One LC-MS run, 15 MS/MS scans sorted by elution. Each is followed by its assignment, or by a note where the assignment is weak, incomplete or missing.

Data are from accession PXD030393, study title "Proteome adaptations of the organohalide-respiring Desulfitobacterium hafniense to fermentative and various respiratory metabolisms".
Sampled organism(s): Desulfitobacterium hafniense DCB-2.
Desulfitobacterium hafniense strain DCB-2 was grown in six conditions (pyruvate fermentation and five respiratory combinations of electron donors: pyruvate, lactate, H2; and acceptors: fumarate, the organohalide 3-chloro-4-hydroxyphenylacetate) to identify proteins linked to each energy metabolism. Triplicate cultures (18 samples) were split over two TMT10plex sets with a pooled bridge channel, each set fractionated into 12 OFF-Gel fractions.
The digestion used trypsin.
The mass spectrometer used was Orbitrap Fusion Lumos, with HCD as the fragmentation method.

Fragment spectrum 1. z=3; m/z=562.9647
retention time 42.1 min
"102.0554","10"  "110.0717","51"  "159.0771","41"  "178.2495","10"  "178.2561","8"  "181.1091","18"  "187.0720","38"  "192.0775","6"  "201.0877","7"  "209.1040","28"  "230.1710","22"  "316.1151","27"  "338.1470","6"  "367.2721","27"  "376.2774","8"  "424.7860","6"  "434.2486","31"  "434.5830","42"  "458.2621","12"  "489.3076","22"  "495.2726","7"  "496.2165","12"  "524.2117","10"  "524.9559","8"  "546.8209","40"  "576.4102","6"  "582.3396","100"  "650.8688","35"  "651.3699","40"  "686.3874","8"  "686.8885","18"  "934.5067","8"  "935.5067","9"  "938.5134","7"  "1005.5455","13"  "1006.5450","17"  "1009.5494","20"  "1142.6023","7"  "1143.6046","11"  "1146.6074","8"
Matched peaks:
582.3396 → y6++
110.0717 → H immonium
159.0771 → a2
651.3699 → y7++ M+1
546.8209 → y5++
187.0720 → b2
650.8688 → y7++
209.1040 → int(AH)
316.1151 → b3
367.2721 → y2++
230.1710 → whole tag
489.3076 → y4++
181.1091 → int(AH-CO)
496.2165 → a5
102.0554 → E immonium
524.2117 → b5
376.2774 → y1
686.3874 → y8++
201.0877 → int(AE)
424.7860 → y3++
338.1470 → int(EAH)
Call: DAEAHADEDK[TMT6plex]K[TMT6plex] (near certain, 99%)
Elemental formula: C65[13C]8H117N17[15N]2O26
Precursor mass error: +5.7 ppm
Explained intensity: 69%
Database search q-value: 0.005
Measured neutral mass: 1685.872 Da
Order not fixed by the main ion series: D1-A2

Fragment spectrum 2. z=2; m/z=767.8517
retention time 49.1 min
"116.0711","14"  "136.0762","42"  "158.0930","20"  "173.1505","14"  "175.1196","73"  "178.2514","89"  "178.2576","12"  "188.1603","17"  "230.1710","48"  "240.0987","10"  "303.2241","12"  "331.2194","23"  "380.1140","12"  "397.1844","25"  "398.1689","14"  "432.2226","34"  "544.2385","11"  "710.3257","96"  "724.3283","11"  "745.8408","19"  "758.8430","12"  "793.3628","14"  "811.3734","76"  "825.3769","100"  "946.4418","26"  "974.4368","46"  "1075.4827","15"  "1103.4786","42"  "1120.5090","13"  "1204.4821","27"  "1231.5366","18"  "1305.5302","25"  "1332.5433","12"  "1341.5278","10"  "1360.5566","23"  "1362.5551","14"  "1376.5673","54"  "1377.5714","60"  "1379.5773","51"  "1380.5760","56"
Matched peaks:
825.3769 → y6
710.3257 → b4
811.3734 → b5
175.1196 → y1
230.1710 → whole tag
974.4368 → b6
136.0762 → Y immonium
1103.4786 → b7
432.2226 → y3
1204.4821 → y9
946.4418 → a6
331.2194 → b1
158.0930 → y1-NH3
1231.5366 → b8
1075.4827 → a7
793.3628 → b5-H2O
380.1140 → int(TM[Dioxidation]D)
303.2241 → a1
758.8430 → parent-H2O++
544.2385 → y4-NH3
724.3283 → y5
Call: [TMT6plex]-TTM[Dioxidation]DTYEQER (very likely, 85%)
Elemental formula: C59[13C]4H100N15[15N]O26S
Precursor mass error: +4.5 ppm
Explained intensity: 59%
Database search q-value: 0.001
Measured neutral mass: 1533.689 Da
Order not fixed by the main ion series: T2-D4

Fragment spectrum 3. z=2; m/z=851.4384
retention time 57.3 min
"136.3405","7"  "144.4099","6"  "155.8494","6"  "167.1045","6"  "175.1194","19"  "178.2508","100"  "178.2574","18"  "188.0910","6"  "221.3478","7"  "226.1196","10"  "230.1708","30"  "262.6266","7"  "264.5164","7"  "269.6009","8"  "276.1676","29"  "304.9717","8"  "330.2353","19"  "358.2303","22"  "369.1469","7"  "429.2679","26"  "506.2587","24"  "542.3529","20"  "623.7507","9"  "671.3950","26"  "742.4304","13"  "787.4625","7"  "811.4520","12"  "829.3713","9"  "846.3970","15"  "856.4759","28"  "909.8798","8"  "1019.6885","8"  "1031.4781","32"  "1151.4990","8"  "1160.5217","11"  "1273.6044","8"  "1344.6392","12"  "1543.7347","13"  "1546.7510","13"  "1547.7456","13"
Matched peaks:
1031.4781 → y9
230.1708 → whole tag
276.1676 → y2
856.4759 → b6
671.3950 → b4
429.2679 → b2
506.2587 → y4
358.2303 → b1
542.3529 → b3
330.2353 → a1
175.1194 → y1
846.3970 → y7
742.4304 → b5
1344.6392 → y12
1160.5217 → y10
226.1196 → int(PQ)
829.3713 → y7-NH3
1273.6044 → y11
Call: [TMT6plex]-QALEANPQDTQ[Deamidated]TR (near certain, 98%)
Elemental formula: C67[13C]4H117N20[15N]O27
Precursor mass error: +5.3 ppm
Explained intensity: 55%
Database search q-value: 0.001
Measured neutral mass: 1700.862 Da
Order not fixed by the main ion series: P7-D9, T10-Q11

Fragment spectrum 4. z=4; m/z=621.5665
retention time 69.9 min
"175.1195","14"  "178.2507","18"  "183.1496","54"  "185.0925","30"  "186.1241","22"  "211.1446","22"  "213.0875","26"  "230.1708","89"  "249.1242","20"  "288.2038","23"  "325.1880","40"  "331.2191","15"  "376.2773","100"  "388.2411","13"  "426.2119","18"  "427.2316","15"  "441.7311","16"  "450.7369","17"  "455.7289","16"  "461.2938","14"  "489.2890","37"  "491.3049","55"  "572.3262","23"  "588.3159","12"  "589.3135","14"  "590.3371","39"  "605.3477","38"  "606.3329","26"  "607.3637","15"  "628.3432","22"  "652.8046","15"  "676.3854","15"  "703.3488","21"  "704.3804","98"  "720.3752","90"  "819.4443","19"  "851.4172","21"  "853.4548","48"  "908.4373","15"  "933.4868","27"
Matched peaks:
376.2773 → y1
704.3804 → b5
720.3752 → y4
230.1708 → whole tag
491.3049 → y2
183.1496 → int(PI-CO)
325.1880 → int(PIN)
590.3371 → b4
605.3477 → y3
489.2890 → b3
933.4868 → y6
572.3262 → b4-H2O
211.1446 → int(PI)
851.4172 → b6
703.3488 → y4-NH3
819.4443 → y5
908.4373 → b7
331.2191 → b1
676.3854 → a5
461.2938 → a3
388.2411 → b2
588.3159 → y3-NH3
Call: [TMT6plex]-TGTTNM[Oxidation]GTETTPINVN[Deamidated]NDK[TMT6plex] (likely, 70%) / [TMT6plex]-TGTTNM[Oxidation]GTETTPINVNN[Deamidated]DK[TMT6plex] (long shot, 25%)
Measured neutral mass: 2482.237 Da

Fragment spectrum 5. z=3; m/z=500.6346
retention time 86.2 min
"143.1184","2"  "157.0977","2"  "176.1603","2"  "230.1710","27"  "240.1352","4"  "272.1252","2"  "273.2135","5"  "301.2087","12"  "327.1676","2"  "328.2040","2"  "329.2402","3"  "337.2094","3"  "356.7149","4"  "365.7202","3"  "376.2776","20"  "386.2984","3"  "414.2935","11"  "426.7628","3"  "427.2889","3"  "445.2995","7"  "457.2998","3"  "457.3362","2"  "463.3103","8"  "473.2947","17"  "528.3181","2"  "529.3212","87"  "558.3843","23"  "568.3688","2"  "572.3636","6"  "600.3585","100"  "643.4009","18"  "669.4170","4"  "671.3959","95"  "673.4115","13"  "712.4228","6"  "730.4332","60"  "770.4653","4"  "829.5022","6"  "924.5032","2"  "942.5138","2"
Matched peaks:
600.3585 → b4
671.3959 → b5
529.3212 → b3
730.4332 → y5
230.1710 → whole tag
558.3843 → y3
376.2776 → y1
643.4009 → a5
673.4115 → y4
301.2087 → b1
414.2935 → b2
445.2995 → y2
572.3636 → a4
712.4228 → y5-H2O
829.5022 → y6
273.2135 → a1
356.7149 → y5-H2O++
770.4653 → b6
386.2984 → a2
365.7202 → y5++
427.2889 → y2-H2O
337.2094 → y4++
942.5138 → b8
328.2040 → y4-H2O++
924.5032 → b8-H2O
157.0977 → int(VG)
272.1252 → int(VGD)
Call: [TMT6plex]-AIDAAVGDLS[Dehydrated]K[TMT6plex] (very likely, 85%)
Elemental formula: C61[13C]8H116N14[15N]2O20
Precursor mass error: +3.9 ppm
Explained intensity: 91%
Measured neutral mass: 1498.882 Da
Order not fixed by the main ion series: none

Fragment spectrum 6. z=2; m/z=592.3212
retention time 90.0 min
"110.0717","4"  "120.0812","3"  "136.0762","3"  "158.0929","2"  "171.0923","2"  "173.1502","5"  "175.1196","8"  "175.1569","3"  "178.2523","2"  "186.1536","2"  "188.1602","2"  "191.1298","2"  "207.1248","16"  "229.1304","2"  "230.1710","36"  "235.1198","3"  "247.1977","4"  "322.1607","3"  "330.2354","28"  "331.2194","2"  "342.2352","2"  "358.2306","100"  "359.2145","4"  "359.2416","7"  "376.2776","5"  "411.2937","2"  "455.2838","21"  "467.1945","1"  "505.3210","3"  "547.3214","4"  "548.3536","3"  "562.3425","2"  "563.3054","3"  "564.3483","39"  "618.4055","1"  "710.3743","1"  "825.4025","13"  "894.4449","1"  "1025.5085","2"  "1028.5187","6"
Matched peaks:
230.1710 → whole tag
825.4025 → b5
175.1196 → y1
359.2416 → y3
359.2145 → b1
120.0812 → F immonium
563.3054 → b3
331.2194 → a1
158.0929 → y1-NH3
229.1304 → y2-NH3
710.3743 → b4
Call: [TMT6plex]-EFGFDIAR (likely, 70%)
Measured neutral mass: 1182.628 Da

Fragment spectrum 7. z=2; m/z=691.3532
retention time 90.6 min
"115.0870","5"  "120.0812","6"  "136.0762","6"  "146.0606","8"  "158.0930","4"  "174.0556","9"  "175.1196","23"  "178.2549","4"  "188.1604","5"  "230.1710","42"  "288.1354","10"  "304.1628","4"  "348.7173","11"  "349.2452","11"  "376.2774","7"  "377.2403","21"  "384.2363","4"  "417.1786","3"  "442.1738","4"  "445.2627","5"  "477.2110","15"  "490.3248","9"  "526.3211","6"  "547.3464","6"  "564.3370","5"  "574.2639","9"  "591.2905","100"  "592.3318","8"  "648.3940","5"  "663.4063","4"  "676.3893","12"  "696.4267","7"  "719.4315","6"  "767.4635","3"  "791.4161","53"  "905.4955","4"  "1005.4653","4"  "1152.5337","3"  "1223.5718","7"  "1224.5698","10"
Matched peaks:
591.2905 → y4
791.4161 → b5
230.1710 → whole tag
175.1196 → y1
377.2403 → b1
477.2110 → y3-NH3
676.3893 → b4
349.2452 → a1
288.1354 → int(PW[Trp->Kynurenin])
490.3248 → b2
574.2639 → y4-NH3
547.3464 → b3
120.0812 → F immonium
648.3940 → a4
158.0930 → y1-NH3
304.1628 → y2
1005.4653 → y8
417.1786 → int(PW[Trp->Kynurenin]E)
Call: [TMT6plex]-FLGEDPW[Trp->Kynurenin]ER (very likely, 90%)
Elemental formula: C60[13C]4H93N14[15N]O19
Precursor mass error: +3.0 ppm
Explained intensity: 72%
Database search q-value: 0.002
Measured neutral mass: 1380.692 Da
Order not fixed by the main ion series: P6-W7

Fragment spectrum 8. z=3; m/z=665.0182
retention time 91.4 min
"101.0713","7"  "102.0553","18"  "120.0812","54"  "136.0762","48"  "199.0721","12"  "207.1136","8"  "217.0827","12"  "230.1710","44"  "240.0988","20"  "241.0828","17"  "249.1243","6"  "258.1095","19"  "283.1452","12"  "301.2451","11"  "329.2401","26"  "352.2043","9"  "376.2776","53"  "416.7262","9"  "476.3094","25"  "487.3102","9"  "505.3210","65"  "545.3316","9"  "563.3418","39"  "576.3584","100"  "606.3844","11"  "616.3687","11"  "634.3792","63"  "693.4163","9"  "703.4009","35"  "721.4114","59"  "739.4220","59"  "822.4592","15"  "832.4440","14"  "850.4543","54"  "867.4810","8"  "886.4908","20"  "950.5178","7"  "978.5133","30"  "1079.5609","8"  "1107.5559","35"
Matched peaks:
576.3584 → y3
505.3210 → y2
634.3792 → b4
721.4114 → b5
739.4220 → y4
850.4543 → b6
120.0812 → F immonium
376.2776 → y1
136.0762 → Y immonium
230.1710 → whole tag
563.3418 → b3
703.4009 → b5-H2O
1107.5559 → b8
978.5133 → b7
329.2401 → b1
476.3094 → b2
240.0988 → int(EQ-H2O)
886.4908 → y5
258.1095 → int(EQ)
102.0553 → E immonium
822.4592 → a6
832.4440 → b6-H2O
199.0721 → int(SE-H2O)
217.0827 → int(SE)
606.3844 → a4
301.2451 → a1
616.3687 → b4-H2O
545.3316 → b3-H2O
487.3102 → y2-H2O
693.4163 → a5
1079.5609 → a8
101.0713 → Q immonium
950.5178 → a7
Call: [TMT6plex]-VFSASEQEFYAEK[TMT6plex] (near certain, 99%)
Elemental formula: C86[13C]8H139N17[15N]2O28
Precursor mass error: +4.1 ppm
Explained intensity: 94%
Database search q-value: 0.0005
Measured neutral mass: 1992.033 Da
Termini: one end was not made by the enzyme
Order not fixed by the main ion series: none

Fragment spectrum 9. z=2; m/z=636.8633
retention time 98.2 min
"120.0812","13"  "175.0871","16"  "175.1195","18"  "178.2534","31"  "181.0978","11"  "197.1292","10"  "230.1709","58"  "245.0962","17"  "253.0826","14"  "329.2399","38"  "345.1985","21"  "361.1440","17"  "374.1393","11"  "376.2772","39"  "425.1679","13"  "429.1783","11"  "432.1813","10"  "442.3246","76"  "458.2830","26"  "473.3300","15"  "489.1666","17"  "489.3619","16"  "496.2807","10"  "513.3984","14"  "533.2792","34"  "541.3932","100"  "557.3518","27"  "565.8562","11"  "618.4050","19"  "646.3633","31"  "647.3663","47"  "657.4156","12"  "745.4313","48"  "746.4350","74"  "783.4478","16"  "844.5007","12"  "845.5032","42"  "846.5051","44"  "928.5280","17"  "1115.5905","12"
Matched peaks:
230.1709 → whole tag
557.3518 → b3
458.2830 → b2
345.1985 → b1
175.1195 → y1
928.5280 → y7
783.4478 → b5
Call: [TMT6plex]-DIVPEW[Oxidation]LR (toss-up, 40%)
Measured neutral mass: 1271.712 Da

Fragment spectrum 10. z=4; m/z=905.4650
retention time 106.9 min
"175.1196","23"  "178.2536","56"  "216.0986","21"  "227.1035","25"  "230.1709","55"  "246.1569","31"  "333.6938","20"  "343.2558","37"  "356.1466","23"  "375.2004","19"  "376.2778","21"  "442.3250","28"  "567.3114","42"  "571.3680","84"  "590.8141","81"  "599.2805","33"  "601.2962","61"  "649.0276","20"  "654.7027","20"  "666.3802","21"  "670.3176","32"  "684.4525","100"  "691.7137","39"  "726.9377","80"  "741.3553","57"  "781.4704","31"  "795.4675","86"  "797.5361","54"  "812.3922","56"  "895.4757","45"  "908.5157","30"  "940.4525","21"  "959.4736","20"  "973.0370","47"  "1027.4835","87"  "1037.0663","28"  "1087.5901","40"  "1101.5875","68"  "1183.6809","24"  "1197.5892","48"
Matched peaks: nothing assigned
Call: no confident match
Measured neutral mass: 3617.831 Da

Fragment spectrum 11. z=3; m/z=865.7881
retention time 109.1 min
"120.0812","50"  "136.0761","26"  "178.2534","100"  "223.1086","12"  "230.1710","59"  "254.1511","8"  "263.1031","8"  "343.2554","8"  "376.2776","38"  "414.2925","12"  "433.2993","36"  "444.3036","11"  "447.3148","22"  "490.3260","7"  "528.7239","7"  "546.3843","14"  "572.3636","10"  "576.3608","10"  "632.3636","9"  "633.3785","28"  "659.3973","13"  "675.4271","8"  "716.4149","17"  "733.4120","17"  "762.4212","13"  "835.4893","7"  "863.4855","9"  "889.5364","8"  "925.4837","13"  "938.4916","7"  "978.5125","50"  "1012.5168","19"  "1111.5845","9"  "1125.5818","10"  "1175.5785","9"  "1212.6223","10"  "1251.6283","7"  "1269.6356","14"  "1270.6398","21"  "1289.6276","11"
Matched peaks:
230.1710 → whole tag
978.5125 → b7
120.0812 → F immonium
376.2776 → y1
633.3785 → y4
136.0761 → Y immonium
447.3148 → y2
1270.6398 → b10 M+1
1012.5168 → y7
716.4149 → b5
1269.6356 → b10
925.4837 → y6
762.4212 → y5
659.3973 → b4
444.3036 → b2
1125.5818 → b8
572.3636 → b3
576.3608 → y3
1212.6223 → b9
1111.5845 → y8
863.4855 → b6
263.1031 → int(FD)
343.2554 → b1
835.4893 → a6
1251.6283 → b10-H2O
Call: [TMT6plex]-LTQSGFDFSGLTVSYEGEAK[TMT6plex] picked at isotope +1 (near certain, 99%)
Elemental formula: C111[13C]8H182N24[15N]2O38
Explained intensity: 65%
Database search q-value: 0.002
Measured neutral mass: 2594.342 Da (M+1 peak)
Order not fixed by the main ion series: L11-T12

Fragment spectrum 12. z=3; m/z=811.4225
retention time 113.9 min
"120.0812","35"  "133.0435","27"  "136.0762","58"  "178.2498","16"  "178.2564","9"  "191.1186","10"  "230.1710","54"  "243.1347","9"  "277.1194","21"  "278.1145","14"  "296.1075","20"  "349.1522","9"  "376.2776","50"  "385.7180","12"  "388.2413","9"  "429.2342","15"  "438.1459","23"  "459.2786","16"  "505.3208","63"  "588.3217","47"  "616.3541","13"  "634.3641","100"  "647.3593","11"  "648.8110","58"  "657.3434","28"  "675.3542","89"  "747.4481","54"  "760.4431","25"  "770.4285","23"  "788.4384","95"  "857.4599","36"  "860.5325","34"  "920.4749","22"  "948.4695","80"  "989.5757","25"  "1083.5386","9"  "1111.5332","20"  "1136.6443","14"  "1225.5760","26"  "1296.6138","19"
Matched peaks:
634.3641 → y3
788.4384 → b6
675.3542 → b5
948.4695 → b7
505.3208 → y2
136.0762 → Y immonium
230.1710 → whole tag
747.4481 → y4
376.2776 → y1
588.3217 → b4
120.0812 → F immonium
860.5325 → y5
657.3434 → b5-H2O
133.0435 → C(cam) immonium
1225.5760 → b9
760.4431 → a6
989.5757 → y6
438.1459 → int(C[Carbamidomethyl]YN)
770.4285 → b6-H2O
920.4749 → a7
277.1194 → int(FE)
1111.5332 → b8
1296.6138 → b10
459.2786 → b3
278.1145 → int(YN)
1136.6443 → y7
616.3541 → y3-H2O
647.3593 → a5
349.1522 → int(YNA)
243.1347 → int(EL)
1083.5386 → a8
388.2413 → b2
Call: [TMT6plex]-GTAESIC[Carbamidomethyl]YNAFELIQ[Deamidated]EK[TMT6plex] (near certain, 99%)
Elemental formula: C102[13C]8H172N22[15N]2O35S
Precursor mass error: +4.5 ppm
Explained intensity: 86%
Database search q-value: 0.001
Measured neutral mass: 2431.246 Da
Order not fixed by the main ion series: G1-T2

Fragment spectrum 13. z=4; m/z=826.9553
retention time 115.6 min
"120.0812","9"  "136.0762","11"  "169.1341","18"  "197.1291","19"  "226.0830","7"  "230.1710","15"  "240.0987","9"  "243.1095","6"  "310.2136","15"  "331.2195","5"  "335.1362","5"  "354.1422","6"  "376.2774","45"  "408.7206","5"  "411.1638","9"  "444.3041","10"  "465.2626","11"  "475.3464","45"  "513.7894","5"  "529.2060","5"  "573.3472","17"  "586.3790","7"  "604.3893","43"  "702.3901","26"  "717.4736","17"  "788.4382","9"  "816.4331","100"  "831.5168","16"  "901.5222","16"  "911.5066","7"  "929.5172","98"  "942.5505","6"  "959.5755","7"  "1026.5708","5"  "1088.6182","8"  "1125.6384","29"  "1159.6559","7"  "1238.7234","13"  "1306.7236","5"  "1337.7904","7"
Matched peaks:
376.2774 → y1
702.3901 → y3
230.1710 → whole tag
136.0762 → Y immonium
1159.6559 → b16++
Call: [TMT6plex]-MGIESYGVIADK[TMT6plex]RYYLGIN[Deamidated]YYK[TMT6plex] (long shot, 15%) / [TMT6plex]-MGIESYGVIADK[TMT6plex]RYYLGINYYK[TMT6plex] picked at isotope +1 (long shot, 10%) / [TMT6plex]-QTTK[TMT6plex]FNGVSYPVQAGAAAVYTEEGK[TMT6plex] picked at isotope +1 (long shot, 10%)
Measured neutral mass: 3303.792 Da

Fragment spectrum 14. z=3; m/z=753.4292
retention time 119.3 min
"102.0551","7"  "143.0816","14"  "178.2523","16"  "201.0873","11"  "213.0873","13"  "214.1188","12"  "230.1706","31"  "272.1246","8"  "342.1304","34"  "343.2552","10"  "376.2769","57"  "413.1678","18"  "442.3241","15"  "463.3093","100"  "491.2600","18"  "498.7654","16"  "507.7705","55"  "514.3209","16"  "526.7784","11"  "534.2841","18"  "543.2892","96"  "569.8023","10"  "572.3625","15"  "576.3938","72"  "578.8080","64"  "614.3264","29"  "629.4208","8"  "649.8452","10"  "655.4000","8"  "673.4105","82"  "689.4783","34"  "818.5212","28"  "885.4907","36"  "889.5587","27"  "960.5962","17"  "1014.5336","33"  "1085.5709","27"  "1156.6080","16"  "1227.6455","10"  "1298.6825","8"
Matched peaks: nothing assigned
Call: unassigned
Measured neutral mass: 2257.266 Da

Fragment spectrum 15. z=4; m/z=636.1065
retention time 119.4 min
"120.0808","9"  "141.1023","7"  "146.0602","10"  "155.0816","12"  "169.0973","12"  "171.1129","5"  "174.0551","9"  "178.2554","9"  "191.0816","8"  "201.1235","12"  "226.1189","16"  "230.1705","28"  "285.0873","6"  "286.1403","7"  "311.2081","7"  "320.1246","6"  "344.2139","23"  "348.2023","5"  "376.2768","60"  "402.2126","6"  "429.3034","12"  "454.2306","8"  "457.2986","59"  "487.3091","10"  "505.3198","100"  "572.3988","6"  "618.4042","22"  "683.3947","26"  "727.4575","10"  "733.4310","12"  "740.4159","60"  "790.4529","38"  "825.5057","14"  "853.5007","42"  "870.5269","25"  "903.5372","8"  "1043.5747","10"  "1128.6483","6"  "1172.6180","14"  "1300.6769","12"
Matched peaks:
505.3198 → y2
376.2768 → y1
740.4159 → b5
457.2986 → b2
853.5007 → b6
790.4529 → y5
230.1705 → whole tag
683.3947 → b4
344.2139 → b1
618.4042 → y3
226.1189 → int(GPA)
825.5057 → a6
1172.6180 → b8
733.4310 → y4
429.3034 → a2
155.0816 → int(GP)
169.0973 → int(PA)
1300.6769 → b9
487.3091 → y2-H2O
1043.5747 → b7
903.5372 → y6
454.2306 → int(PALGD)
286.1403 → int(LGD)
141.1023 → int(PA-CO)
320.1246 → int(W[Trp->Kynurenin]E)
1128.6483 → y9
171.1129 → int(GL)
Call: [TMT6plex]-NLPEGLW[Trp->Kynurenin]EQIGPALGDIEK[TMT6plex] (very likely, 90%)
Elemental formula: C109[13C]8H187N25[15N]2O35
Precursor mass error: +3.0 ppm
Explained intensity: 84%
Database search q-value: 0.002
Measured neutral mass: 2540.397 Da
Order not fixed by the main ion series: P3-E4, G11-A13